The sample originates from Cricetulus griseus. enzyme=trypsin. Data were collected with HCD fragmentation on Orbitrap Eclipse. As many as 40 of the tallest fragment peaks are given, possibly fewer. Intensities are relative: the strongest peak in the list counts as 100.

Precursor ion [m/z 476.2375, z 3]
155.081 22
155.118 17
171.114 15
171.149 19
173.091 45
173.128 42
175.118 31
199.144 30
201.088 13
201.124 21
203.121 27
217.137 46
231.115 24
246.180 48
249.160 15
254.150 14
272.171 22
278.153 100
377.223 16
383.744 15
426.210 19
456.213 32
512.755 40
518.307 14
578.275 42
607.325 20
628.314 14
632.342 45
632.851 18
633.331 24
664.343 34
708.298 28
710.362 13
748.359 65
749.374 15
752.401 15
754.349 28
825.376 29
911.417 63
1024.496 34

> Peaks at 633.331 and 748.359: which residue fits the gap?
The step is 115.028; aspartate (D) has residue mass 115.027 and matches it.

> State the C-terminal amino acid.
Arginine [R].

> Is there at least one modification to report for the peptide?
No modification to report.

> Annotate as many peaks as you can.
b(2)-H2O 155.081
b(2) 173.091
y(1) 175.118
b(3)-H2O 254.150
y(7)++ 456.213
y(8)++ 512.755
y(4) 518.307
y(9)++ 578.275
y(5) 633.331
y(6) 748.359
y(7) 911.417
y(8) 1024.496

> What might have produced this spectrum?
ATVMLYDDTNKR, very strong